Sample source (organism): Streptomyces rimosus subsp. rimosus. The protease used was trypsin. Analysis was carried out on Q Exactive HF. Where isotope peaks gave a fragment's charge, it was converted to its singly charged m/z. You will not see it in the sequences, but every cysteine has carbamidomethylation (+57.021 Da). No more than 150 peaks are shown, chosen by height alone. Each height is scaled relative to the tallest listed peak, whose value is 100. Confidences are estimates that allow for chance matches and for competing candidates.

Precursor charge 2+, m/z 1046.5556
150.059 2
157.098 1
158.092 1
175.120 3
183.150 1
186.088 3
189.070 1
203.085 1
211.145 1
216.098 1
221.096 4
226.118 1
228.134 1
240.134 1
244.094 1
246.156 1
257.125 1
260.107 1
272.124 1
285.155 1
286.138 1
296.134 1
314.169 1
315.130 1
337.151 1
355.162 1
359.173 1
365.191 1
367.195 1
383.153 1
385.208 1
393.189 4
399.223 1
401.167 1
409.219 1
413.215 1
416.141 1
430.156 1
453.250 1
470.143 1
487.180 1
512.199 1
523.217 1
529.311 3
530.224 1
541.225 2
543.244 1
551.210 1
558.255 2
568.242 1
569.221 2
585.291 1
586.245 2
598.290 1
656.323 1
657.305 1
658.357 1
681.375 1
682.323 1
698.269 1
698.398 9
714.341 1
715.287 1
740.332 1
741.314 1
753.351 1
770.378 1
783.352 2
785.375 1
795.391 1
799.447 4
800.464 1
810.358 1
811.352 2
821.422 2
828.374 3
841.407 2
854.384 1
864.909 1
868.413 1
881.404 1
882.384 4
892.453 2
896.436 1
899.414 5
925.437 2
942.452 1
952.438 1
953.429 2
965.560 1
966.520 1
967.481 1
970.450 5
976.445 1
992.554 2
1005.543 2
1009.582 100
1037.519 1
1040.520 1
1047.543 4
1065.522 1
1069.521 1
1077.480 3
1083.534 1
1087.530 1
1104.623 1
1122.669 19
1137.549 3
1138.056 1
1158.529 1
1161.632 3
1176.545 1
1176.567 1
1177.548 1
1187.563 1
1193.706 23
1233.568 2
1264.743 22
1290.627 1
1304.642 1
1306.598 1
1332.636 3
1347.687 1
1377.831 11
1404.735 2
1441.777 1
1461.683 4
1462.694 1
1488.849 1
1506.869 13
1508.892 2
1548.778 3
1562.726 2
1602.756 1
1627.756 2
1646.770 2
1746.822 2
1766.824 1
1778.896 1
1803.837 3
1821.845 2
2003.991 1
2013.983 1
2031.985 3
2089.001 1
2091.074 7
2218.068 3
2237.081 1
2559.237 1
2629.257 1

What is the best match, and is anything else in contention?
1) ANEDGVELAALPITPQQVAR | 99%

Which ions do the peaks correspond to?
{"157.098": "internal GV", "158.092": "a2", "175.120": "y1", "183.150": "internal LP-CO", "186.088": "b2", "211.145": "internal LP", "216.098": "internal NE-CO", "226.118": "internal PQ", "228.134": "internal QV", "244.094": "internal NE", "246.156": "y2", "257.125": "internal QQ", "272.124": "internal DGV", "286.138": "internal GVE", "314.169": "internal ELA", "315.130": "b3", "385.208": "internal ELAA", "399.223": "internal GVEL", "401.167": "internal EDGV", "416.141": "internal NEDG", "430.156": "b4", "453.250": "internal PQQV", "487.180": "b5", "558.255": "a6", "568.242": "b6-H2O", "569.221": "b6-NH3", "586.245": "b6", "681.375": "y6-NH3", "698.269": "b7-NH3", "698.398": "y6", "715.287": "b7", "799.447": "y7", "810.358": "b8-H2O", "811.352": "b8-NH3", "828.374": "b8", "881.404": "b9-H2O", "882.384": "b9-NH3", "899.414": "b9", "942.452": "a10", "952.438": "b10-H2O", "953.429": "b10-NH3", "970.450": "b10", "992.554": "y9-NH3", "1009.582": "y9", "1065.522": "b11-H2O", "1083.534": "b11", "1122.669": "y10", "1193.706": "y11", "1264.743": "y12", "1377.831": "y13", "1488.849": "y14-H2O", "1506.869": "y14"}